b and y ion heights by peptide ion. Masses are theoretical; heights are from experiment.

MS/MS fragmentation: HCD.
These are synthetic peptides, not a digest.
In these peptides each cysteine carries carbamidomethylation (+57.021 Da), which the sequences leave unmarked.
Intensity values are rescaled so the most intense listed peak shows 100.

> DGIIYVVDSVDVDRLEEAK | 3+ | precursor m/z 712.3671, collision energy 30
147.11  7 y1;
173.06  4 b2;
218.15  12 y2;
286.14  66 b3;
347.19  4 y3;
399.22  13 b4;
476.24  2 y4;
562.29  3 b5;
630.83  13 y11(2+);
661.36  3 b6;
688.34  17 y12(2+);
737.87  45 y13(2+);
745.42  5 y6;
787.41  52 y14(2+);
860.45  4 y7;
868.94  100 y15(2+);
925.48  61 y16(2+);
959.52  6 y8;
1074.54  6 y9;
1173.61  2 y10;
1260.64  4 y11;
1375.67  7 y12;
1390.67  1 b13;
1474.74  5 y13

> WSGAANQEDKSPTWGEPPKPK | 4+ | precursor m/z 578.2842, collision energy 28
147.11  5 y1;
244.17  15 y2;
274.12  12 b2;
283.69  48 y5(2+);
331.14  2 b3;
376.72  5 y7(2+);
402.18  2 b4;
469.31  15 y4;
469.76  12 y8(2+);
473.21  4 b5;
566.37  100 y5;
568.81  10 y10(2+);
575.29  5 y15(3+);
587.26  2 b6;
587.76  2 b11(2+);
612.32  3 y11(2+);
613.31  4 y16(3+);
636.99  5 y17(3+);
660.67  3 y18(3+);
679.67  13 y19(3+);
686.81  7 b13(2+);
695.41  9 y6;
708.68  17 y20(3+);
715.32  6 b7;
733.89  6 y13(2+);
752.43  34 y7;
779.85  3 b14(2+);
798.41  8 y14(2+);
862.44  2 y15(2+);
919.46  4 y16(2+);
938.51  8 y8;
954.98  3 y17(2+);
1039.56  2 y9

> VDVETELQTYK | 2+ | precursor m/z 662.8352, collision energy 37
147.11  23 y1;
215.10  100 b2;
310.18  28 y2;
314.17  15 b3;
411.22  52 y3;
441.73  1 y7(2+);
443.21  3 b4;
506.25  2 y8(2+);
539.28  27 y4;
652.37  38 y5;
781.41  18 y6;
882.46  56 y7;
1011.50  33 y8;
1110.57  12 y9;
1225.59  10 y10

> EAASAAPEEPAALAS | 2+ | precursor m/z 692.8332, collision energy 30
106.05  19 y1;
177.09  82 y2;
201.09  43 b2;
272.12  45 b3;
290.17  14 y3;
359.16  27 b4;
361.21  5 y4;
430.19  55 b5;
501.23  100 b6;
529.30  57 y6;
598.28  4 b7;
658.34  5 y7;
727.33  13 b8;
856.37  74 b9;
884.44  45 y9;
953.42  3 b10;
955.47  7 y10;
1024.46  36 b11;
1095.50  89 b12;
1208.58  9 b13

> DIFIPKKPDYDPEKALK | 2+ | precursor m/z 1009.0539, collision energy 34
147.11  13 y1;
229.12  96 b2;
260.20  9 y2;
331.23  15 y3;
376.19  100 b3;
459.33  15 y4;
489.27  6 b4;
652.35  8 y11(2+);
685.42  85 y6;
764.92  27 y13(2+);
800.45  4 y7;
821.46  4 y14(2+);
842.51  8 b7;
843.94  4 b14(2+);
879.46  8 b15(2+);
936.00  6 b16(2+);
963.51  11 y8;
1175.59  48 y10;
1303.69  7 y11;
1332.68  7 b11;
1528.84  15 y13

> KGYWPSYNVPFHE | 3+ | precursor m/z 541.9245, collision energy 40
148.06  9 y1;
186.12  10 b2;
265.12  12 y4(2+);
268.14  2 b4(2+);
285.12  100 y2;
316.66  1 b5(2+);
349.19  5 b3;
360.18  1 b6(2+);
432.19  20 y3;
529.24  55 y4;
535.27  37 b4;
545.25  1 y9(2+);
548.27  1 b9(2+);
628.31  6 y5;
632.32  2 b5;
638.29  2 y10(2+);
719.35  12 b6;
742.35  3 y6;
882.41  8 b7;
905.42  1 y7;
996.46  8 b8

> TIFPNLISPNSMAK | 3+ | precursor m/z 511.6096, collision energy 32
147.11  17 y1;
215.14  40 b2;
218.15  10 y2;
324.16  55 y6(2+);
349.19  3 y3;
362.21  13 b3;
367.68  18 y7(2+);
436.22  11 y4;
459.26  3 b4;
550.27  25 y5;
573.30  28 b5;
647.32  79 y6;
659.84  6 y12(2+);
686.39  63 b6;
734.35  100 y7;
799.47  3 b7;
847.43  13 y8;
960.52  3 y9;
1074.56  3 y10

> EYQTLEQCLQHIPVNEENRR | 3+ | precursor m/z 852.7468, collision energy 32
175.12  17 y1;
223.14  2 y3(2+);
287.66  2 y4(2+);
293.11  8 b2;
331.22  1 y2;
352.18  2 y5(2+);
409.20  6 y6(2+);
421.17  11 b3;
445.26  5 y3;
458.73  3 y7(2+);
507.26  100 y8(2+);
522.22  6 b4;
563.80  15 y9(2+);
574.31  4 y4;
632.33  16 y10(2+);
635.30  4 b5;
696.36  11 y11(2+);
703.35  1 y5;
752.90  14 y12(2+);
764.35  1 b6;
832.92  25 y13(2+);
896.95  40 y14(2+);
961.47  69 y15(2+);
1013.51  12 y8;
1018.01  44 y16(2+);
1068.53  66 y17(2+);
1126.60  2 y9;
1132.56  21 y18(2+)

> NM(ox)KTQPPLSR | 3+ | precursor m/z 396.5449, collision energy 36
175.12  22 y1;
236.65  9 y4(2+);
262.09  9 b2;
262.15  16 y2;
285.17  12 y5(2+);
375.24  24 y3;
390.18  2 b3;
472.29  100 y4;
491.23  2 b4;
537.29  1 y9(2+);
569.34  41 y5;
619.29  1 b5;
697.40  3 y6;
798.45  5 y7

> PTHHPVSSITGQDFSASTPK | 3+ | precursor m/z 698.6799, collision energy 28
147.11  9 y1;
199.11  5 b2;
244.17  46 y2;
335.18  10 b6(2+);
345.21  18 y3;
378.69  16 b7(2+);
422.21  56 b8(2+);
432.25  9 y4;
473.23  44 b4;
478.75  48 b9(2+);
490.74  8 y9(2+);
503.28  21 y5;
529.27  46 b10(2+);
557.79  17 b11(2+);
569.77  8 y11(2+);
570.28  20 b5;
590.31  57 y6;
621.81  29 b12(2+);
626.31  5 y12(2+);
669.35  24 b6;
679.33  36 b13(2+);
737.38  56 y7;
752.86  10 b14(2+);
811.41  10 y16(2+);
843.41  54 b8;
852.41  100 y8;
956.49  44 b9;
980.47  31 y9;
1037.49  90 y10;
1057.54  8 b10;
1114.56  8 b11;
1138.54  71 y11

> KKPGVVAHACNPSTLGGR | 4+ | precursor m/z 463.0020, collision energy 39
129.10  100 b2(2+);
175.12  26 y1;
201.63  3 y4(2+);
232.14  6 y2;
257.20  24 b2;
289.16  79 y3;
344.19  4 y7(2+);
402.25  58 y4;
409.26  5 b8(2+);
444.77  5 b9(2+);
503.29  98 y5;
510.34  2 b5;
524.79  9 b10(2+);
581.81  30 b11(2+);
590.33  20 y6;
609.41  2 b6;
680.45  2 b7;
687.38  5 y7;
748.38  2 y15(2+)

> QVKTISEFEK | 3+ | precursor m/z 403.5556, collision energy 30
147.11  83 y1;
276.16  33 y2;
320.15  3 y5(2+);
423.22  76 y3;
457.28  15 b4;
491.27  13 y8(2+);
552.27  31 y4;
639.30  100 y5;
752.38  15 y6;
853.43  20 y7